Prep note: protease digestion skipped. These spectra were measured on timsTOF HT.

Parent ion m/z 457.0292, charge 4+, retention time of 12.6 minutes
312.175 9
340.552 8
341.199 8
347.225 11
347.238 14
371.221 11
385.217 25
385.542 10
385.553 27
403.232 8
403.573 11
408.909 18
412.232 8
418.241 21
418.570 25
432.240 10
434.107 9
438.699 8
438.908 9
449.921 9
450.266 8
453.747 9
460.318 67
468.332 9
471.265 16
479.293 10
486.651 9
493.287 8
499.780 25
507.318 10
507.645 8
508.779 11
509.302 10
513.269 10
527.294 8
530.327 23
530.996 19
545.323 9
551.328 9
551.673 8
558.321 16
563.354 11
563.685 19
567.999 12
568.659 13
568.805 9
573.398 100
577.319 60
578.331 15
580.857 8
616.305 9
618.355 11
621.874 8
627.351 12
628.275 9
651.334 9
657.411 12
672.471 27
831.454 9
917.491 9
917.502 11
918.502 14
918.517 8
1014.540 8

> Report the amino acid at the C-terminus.
Lysine, i.e. K.

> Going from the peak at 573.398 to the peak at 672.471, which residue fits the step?
That is a gap of 99.073, so it matches valine (V) (residue mass 99.068).

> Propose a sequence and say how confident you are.
HVMQRKSTGKVLLSLK
Est. probability: 99%

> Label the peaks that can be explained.
y(3)	347.23
b(10)+++	385.22
b(10)+++ M+1	385.55
b(11)+++	418.24
y(4)	460.32
y(13)+++	486.65
b(9)++	513.27
y(14)+++	530.33
y(15)+++	563.35
y(15)+++ M+1	563.69
b(10)-NH3++	568.81
y(5)	573.40
b(10)++	577.32
y(6)	672.47

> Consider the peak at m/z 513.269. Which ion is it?
The ion b(9)++ accounts for m/z 513.269: the first 9 residues (HVMQRKSTG), charge 2+.